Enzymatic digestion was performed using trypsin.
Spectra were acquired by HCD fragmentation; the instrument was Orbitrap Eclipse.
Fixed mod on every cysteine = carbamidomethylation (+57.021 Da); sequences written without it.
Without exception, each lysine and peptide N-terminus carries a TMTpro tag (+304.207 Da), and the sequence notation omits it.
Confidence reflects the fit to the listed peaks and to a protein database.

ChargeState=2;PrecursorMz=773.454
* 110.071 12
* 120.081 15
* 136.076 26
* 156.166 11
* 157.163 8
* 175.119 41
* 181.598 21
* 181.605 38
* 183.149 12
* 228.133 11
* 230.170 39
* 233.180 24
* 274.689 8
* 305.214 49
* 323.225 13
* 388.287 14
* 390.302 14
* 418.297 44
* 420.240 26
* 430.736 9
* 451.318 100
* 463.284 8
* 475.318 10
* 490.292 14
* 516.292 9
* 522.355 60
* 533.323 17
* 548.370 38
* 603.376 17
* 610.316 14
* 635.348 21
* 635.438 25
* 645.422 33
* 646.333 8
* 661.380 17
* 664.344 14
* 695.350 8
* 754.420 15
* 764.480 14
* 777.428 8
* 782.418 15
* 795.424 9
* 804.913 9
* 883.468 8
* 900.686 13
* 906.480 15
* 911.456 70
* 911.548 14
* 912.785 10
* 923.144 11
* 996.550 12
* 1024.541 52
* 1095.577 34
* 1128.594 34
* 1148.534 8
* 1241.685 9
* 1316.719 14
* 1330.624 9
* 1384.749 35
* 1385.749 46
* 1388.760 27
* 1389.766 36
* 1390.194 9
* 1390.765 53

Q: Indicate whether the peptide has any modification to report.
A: No, none to report.

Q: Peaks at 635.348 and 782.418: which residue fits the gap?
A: Between the peaks lies a gap of 147.070, matching phenylalanine (F), for which the residue mass is 147.068.

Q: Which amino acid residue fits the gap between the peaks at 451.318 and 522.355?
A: Gap: 71.037 | Match: alanine (A) | Residue mass: 71.037

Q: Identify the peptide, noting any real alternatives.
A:
#1 LGCFEIAK, probability 99%

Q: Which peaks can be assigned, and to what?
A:
120.081 immonium F
305.214 cleaved tag
390.302 a1
418.297 b1
451.318 y1
475.318 b2
522.355 y2
635.348 b3
635.438 y3
754.420 a4
764.480 y4
782.418 b4
883.468 a5
911.456 b5
911.548 y5
996.550 a6
1024.541 b6
1095.577 b7
1128.594 y7

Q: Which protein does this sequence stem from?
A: Protein O-GlcNAcase (Oga, Q9EQQ9), residues 894 to 901.

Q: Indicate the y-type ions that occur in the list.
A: y1, y2, y3, y4, y5 and y7.

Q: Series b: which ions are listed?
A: b1, b2, b3, b4, b5, b6 and b7.